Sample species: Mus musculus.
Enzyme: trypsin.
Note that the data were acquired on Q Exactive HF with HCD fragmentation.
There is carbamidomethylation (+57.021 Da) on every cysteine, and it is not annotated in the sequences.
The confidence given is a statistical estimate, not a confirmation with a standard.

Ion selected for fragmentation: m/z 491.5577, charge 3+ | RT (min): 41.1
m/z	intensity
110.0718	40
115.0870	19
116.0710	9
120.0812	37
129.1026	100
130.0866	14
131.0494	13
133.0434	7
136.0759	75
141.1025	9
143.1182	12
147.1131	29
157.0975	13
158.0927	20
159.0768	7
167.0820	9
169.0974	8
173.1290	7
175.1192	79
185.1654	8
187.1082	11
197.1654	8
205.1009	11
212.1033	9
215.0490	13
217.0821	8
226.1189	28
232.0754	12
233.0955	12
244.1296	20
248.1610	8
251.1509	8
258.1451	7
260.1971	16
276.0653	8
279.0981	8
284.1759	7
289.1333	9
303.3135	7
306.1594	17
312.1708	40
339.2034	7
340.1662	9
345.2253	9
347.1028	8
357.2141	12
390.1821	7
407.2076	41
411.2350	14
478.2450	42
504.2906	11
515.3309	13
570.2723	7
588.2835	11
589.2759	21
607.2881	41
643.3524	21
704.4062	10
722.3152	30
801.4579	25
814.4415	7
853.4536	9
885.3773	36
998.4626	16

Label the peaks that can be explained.
m/z 175.12: y1 +R
m/z 306.16: y2 +M
m/z 407.21: y3 +T
m/z 478.25: y4 +A
m/z 607.29: y5 +E
m/z 722.32: y6 +D
m/z 885.38: y7 +Y
m/z 998.46: y8 +L
m/z 232.08: b2 +AC
m/z 347.10: b3 +D
m/z 588.28: b5 +KL
m/z 158.09: y1-NH3
m/z 289.13: y2-NH3
m/z 390.18: y3-NH3
m/z 589.28: y5-H2O
m/z 570.27: b5-H2O
m/z 357.21: internal DKL
m/z 133.04: Imm-C(cam)
m/z 136.08: Imm-Y

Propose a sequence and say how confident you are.
* ACDKLYDEATMR (confident, 99%)

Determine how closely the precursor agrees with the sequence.
From the calculated m/z, 491.5551, an error of +5.2 ppm follows.

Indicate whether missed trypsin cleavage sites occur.
The count is 1, after K4.